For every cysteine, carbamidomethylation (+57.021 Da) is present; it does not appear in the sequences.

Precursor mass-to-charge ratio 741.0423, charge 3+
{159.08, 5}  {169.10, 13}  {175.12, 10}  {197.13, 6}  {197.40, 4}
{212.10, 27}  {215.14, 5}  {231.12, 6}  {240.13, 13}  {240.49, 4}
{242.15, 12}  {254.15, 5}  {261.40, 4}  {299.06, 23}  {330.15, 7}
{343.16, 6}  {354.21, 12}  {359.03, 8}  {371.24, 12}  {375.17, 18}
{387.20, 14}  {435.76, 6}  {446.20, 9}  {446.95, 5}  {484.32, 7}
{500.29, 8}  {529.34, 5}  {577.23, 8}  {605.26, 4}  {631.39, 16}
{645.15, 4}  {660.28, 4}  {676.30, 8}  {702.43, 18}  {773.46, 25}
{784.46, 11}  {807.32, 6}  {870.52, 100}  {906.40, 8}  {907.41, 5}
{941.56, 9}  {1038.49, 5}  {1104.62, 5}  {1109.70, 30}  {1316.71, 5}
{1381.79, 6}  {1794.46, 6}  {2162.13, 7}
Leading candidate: ADFDQVMVPNYAPAAFIPVR 0.99
PTMs: none; Molecular formula: C103H153N25O28S; Precursor mass error: +0.6 ppm; Share of listed intensity explained: 67%; Bonds covered: 13 of 19; Residues whose order the peaks leave open: A1-Q5, P9-N10, P18-V19
What each peak is:
175.12 y1 +R
371.24 y3 +PV
484.32 y4 +I
631.39 y5 +F
702.43 y6 +A
773.46 y7 +A
870.52 y8 +P
435.76 y8++
941.56 y9 +A
1104.62 y10 +Y
577.23 b5
676.30 b6 +V
807.32 b7 +M
906.40 b8 +V
354.21 y3-NH3
159.08 a2
169.10 AP internal
197.13 VP internal
212.10 PN internal
231.12 VM internal
240.13 APA internal
343.16 DQV internal
375.17 PNY internal
387.20 PAAF internal
500.29 PAAFI internal

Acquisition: The enzyme used for digestion was trypsin. Instrument = Q Exactive; fragmentation = HCD.